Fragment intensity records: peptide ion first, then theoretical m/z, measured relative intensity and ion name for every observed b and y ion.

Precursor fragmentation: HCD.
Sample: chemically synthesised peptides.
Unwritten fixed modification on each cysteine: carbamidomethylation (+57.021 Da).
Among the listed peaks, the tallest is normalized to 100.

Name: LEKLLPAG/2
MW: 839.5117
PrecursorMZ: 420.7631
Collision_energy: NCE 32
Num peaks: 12
147.0764 9 y2
243.1339 23 b2
244.1292 100 y3
299.2021 2 b5^2+
347.7285 4 b6^2+
357.2133 16 y4
371.2289 34 b3
484.3130 74 b4
597.3970 43 b5
598.3923 32 y6
694.4498 2 b6
727.4349 16 y7

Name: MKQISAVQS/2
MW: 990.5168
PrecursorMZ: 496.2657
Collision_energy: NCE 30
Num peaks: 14
106.0499 57 y1
234.1084 87 y2
260.1427 26 b2
330.1809 12 b6^2+
333.1768 14 y3
379.7151 15 b7^2+
388.2013 30 b3
443.7444 9 b8^2+
491.2460 8 y5
501.2854 38 b4
588.3174 15 b5
659.3545 100 b6
758.4229 86 b7
886.4815 13 b8

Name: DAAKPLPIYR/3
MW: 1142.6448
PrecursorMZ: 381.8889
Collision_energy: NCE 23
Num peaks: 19
175.1190 5 y1
187.0713 33 b2
242.1317 1 b5^2+
258.1085 3 b3
274.6632 100 y4^2+
298.6738 4 b6^2+
338.1823 56 y2
347.2001 14 b7^2+
379.7316 14 y6^2+
386.2034 5 b4
443.7791 7 y7^2+
451.2664 48 y3
479.2976 21 y8^2+
483.2562 9 b5
514.8162 5 y9^2+
548.3191 80 y4
596.3402 42 b6
661.4032 1 y5
758.4559 25 y6

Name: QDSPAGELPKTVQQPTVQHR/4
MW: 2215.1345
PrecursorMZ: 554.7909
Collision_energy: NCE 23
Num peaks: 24
175.1190 3 y1
244.0928 17 b2
331.1248 10 b3
369.2063 50 y6^2+
433.2356 7 y7^2+
440.2365 13 y3
473.6003 17 y12^3+
511.2950 20 y13^3+
539.3049 17 y4
573.3163 63 y15^3+
596.9954 47 y16^3+
597.3229 37 y10^2+
612.3170 7 b12^2+
629.3463 100 y17^3+
640.3525 13 y5
658.3569 53 y18^3+
676.3463 13 b13^2+
685.2787 17 b7
709.8968 27 y12^2+
737.4053 77 y6
740.3755 7 b14^2+
798.3629 7 b8
859.4708 10 y15^2+
865.4639 7 y7

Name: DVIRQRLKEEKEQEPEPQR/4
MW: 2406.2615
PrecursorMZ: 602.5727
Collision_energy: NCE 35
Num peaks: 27
175.1190 36 y1
200.6188 5 y3^2+
215.1026 5 b2
303.1775 3 y2
313.6665 19 y5^2+
384.7274 5 b6^2+
400.2303 68 y3
442.2170 3 y7^2+
465.9404 5 b11^3+
505.3169 2 b8^2+
508.9546 11 b12^3+
529.2729 11 y4
551.6408 13 b13^3+
569.8382 6 b9^2+
594.6550 17 b14^3+
599.3148 3 y14^3+
612.3464 5 b5
626.3256 100 y5
627.0059 6 b15^3+
634.3595 14 b10^2+
670.0201 6 b16^3+
698.4070 17 b11^2+
702.3710 2 b17^3+
755.3682 8 y6
762.9283 11 b12^2+
826.9576 6 b13^2+
891.4789 14 b14^2+

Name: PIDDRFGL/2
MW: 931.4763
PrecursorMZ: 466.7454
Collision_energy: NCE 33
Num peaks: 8
132.1019 4 y1
211.1441 6 b2
326.1711 2 b3
492.2929 14 y4
607.3198 41 y5
722.3468 100 y6
801.3890 1 b7
835.4308 60 y7

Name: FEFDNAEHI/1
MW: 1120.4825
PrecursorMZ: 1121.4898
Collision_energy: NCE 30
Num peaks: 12
269.1608 100 y2
277.1183 20 b2
398.2034 25 y3
469.2405 16 y4
539.2136 11 b4
583.2834 19 y5
653.2566 6 b5
698.3104 9 y6
724.2937 22 b6
845.3788 13 y7
853.3363 9 b7
990.3952 32 b8

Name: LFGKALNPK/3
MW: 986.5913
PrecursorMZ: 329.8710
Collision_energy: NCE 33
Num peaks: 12
147.1128 24 y1
244.1656 100 y2
261.1598 1 b2
335.7159 7 y6^2+
358.2085 24 y3
364.2267 10 y7^2+
437.7609 5 y8^2+
471.2926 15 y4
517.3133 6 b5
542.3297 65 y5
670.4246 7 y6
727.4461 18 y7

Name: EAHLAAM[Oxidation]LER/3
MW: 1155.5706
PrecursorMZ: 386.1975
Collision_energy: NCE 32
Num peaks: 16
175.1190 55 y1
209.1264 2 y3^2+
226.1186 3 b4^2+
282.6441 1 y4^2+
304.1616 63 y2
318.1627 1 y5^2+
338.1459 32 b3
417.2456 100 y3
451.2299 14 b4
522.2671 24 b5
564.2810 11 y4
593.3042 31 b6
635.3181 1 y5
706.3552 2 y6
740.3396 2 b7
819.4393 1 y7